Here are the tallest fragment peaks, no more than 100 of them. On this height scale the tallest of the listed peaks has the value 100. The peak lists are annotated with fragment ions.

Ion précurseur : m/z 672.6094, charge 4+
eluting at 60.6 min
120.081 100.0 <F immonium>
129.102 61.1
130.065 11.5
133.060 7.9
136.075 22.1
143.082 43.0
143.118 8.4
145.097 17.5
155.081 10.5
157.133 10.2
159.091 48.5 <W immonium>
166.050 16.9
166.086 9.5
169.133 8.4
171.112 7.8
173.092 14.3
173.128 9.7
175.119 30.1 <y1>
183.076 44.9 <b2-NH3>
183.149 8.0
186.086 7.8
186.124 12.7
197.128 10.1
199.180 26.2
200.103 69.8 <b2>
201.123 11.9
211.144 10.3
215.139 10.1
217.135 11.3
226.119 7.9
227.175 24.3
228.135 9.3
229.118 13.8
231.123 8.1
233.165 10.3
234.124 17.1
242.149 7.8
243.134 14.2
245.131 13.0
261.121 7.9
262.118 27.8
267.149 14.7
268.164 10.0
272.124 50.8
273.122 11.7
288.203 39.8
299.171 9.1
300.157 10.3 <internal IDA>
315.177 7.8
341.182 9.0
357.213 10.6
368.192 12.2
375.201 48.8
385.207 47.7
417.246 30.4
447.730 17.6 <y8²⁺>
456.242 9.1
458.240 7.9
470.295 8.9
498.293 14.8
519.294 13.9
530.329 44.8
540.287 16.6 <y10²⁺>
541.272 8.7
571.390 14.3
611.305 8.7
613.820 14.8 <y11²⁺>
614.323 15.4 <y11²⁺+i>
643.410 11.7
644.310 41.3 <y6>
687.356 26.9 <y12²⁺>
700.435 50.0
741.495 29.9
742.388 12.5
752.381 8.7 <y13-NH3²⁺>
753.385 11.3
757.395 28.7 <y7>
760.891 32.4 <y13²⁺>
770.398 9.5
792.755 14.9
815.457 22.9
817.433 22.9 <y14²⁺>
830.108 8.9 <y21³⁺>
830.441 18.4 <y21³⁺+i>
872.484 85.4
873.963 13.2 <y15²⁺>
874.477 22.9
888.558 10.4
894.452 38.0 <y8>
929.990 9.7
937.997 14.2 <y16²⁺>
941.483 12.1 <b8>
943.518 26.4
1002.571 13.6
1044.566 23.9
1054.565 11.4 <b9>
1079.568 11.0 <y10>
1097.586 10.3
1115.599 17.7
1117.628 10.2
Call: AQIDAWKQILFFFGKHLGSTHSR [99%]
PTMs: none | Chemical formula: C126H187N35O31 | Calculated monoisotopic mass: 2686.4132 Da | Precursor error: -1.8 ppm | Bond coverage: 12 of 22 | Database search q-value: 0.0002 | From protein: Peroxisomal succinyl-coenzyme A thioesterase (Acot4, Q8BWN8) | Neutral mass: 2686.408 Da | Stretches of unproven order: A1-Q2, I3-K7, G14-K15, G18-S22

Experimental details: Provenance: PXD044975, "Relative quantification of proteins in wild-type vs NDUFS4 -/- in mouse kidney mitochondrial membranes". This sample is of Mus musculus origin. Recorded for this sample: material: kidney mitochondrial membranes; genotype: wild type; health: healthy; time: age 4-5 weeks. Proteins were proteolysed with trypsin. Tandem mass spectra were obtained on Q Exactive HF by means of HCD fragmentation.